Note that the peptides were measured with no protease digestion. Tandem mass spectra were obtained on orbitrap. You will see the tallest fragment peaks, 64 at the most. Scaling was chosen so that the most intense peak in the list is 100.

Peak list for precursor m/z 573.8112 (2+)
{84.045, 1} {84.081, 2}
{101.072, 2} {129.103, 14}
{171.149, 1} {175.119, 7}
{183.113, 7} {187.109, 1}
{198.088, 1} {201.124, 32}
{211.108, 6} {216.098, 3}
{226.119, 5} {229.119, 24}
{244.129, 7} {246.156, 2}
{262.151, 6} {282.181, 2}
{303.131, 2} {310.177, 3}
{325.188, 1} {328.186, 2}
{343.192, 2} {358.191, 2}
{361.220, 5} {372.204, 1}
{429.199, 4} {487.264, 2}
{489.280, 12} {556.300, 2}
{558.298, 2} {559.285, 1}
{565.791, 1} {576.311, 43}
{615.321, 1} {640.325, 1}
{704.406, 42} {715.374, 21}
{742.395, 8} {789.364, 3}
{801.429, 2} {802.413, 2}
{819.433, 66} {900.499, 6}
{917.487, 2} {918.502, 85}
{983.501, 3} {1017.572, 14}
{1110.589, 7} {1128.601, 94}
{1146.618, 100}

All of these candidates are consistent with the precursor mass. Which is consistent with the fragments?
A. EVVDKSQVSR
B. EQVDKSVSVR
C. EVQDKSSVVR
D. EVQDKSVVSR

A, EVVDKSQVSR. Matches (b and y ions) = 11 for A, 3 for B, 4 for C and 6 for D.

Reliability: high, 99%
Peak assignments: 84.045 E-H2O immonium; 84.081 K-NH3 immonium; 101.072 Q immonium; 175.119 y1; 187.109 int. VS; 198.088 int. SQ-H2O; 201.124 a2; 211.108 b2-H2O; 216.098 int. SQ; 229.119 b2; 244.129 int. DK; 262.151 y2; 310.177 b3-H2O; 328.186 b3; 361.220 y3; 489.280 y4; 558.298 y5-H2O; 559.285 y5-NH3; 576.311 y5; 640.325 b6-H2O; 704.406 y6; 801.429 y7-H2O; 802.413 y7-NH3; 819.433 y7; 900.499 y8-H2O; 918.502 y8; 1017.572 y9; 1146.618 parent